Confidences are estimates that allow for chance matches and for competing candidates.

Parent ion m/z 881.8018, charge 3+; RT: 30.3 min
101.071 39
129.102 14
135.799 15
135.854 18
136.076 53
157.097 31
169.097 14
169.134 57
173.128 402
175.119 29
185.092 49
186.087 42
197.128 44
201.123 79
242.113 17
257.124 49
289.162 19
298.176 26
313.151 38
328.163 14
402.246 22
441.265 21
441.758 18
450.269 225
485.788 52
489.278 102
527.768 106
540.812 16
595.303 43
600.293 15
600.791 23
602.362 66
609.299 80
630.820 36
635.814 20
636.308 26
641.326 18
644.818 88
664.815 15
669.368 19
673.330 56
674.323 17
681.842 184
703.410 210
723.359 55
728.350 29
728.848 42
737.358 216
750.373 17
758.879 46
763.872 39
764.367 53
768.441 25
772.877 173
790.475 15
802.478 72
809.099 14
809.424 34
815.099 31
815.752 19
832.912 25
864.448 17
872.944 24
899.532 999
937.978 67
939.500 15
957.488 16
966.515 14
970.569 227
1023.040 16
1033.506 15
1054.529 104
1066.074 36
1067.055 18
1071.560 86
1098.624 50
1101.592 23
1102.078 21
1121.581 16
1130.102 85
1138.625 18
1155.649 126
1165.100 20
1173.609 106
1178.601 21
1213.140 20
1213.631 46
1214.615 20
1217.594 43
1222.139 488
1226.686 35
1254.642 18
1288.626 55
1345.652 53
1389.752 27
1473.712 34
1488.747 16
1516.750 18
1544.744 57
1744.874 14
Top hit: SIPSGASLRVNGDYAGQAPVTLSLNR
Posterior probability: 0.99
Chemical formula: C113H187N35O38 | Theoretical neutral mass: 2642.3776 Da | Matched intensity: 65% | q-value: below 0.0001 | Taxon: Akkermansia muciniphila
Matched peaks:
y1: 175.119
y2: 289.162
y3: 402.246
y4: 489.278
y5: 602.362
y6: 703.410
y7: 802.478
y8: 899.532
y8++: 450.269
y9: 970.569
y9++: 485.788
y10: 1098.624
y11: 1155.649
y12: 1226.686
y13: 1389.752
y20++: 1066.074
y21++: 1101.592
y22++: 1130.102
y23++: 1173.609
y24++: 1222.139
y24+++: 815.099
b2: 201.123
b3: 298.176
b7: 600.293
b13: 1254.642
b15: 1488.747
b18: 1744.874
b23++: 1121.581
y8-H2O++: 441.265
y8-NH3++: 441.758
y10-H2O++: 540.812
y11-NH3: 1138.625
y18-NH3++: 957.488
y23-NH3++: 1165.100
y24-H2O++: 1213.140
y24-NH3++: 1213.631
a2: 173.128
internal-PS-CO: 157.097
internal-AP: 169.097
internal-PV-CO: 169.134
internal-PS: 185.092
internal-GQ: 186.087
internal-PV: 197.128
internal-PSG: 242.113
internal-AGQ: 257.124
internal-PSGA: 313.151
internal-AGQA: 328.163
imm. Q: 101.071
imm. Y: 136.076

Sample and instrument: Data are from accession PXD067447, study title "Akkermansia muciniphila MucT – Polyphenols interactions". The sample was prepared from Akkermansia muciniphila ATCC BAA-835. Experimental condition: strain: MucT (ATCC BAA-835); material: cells; medium: basal medium; treatment: vehicle control; time: 12 h. Digestion protease: trypsin. MS/MS on Orbitrap Exploris 480, fragmentation by HCD.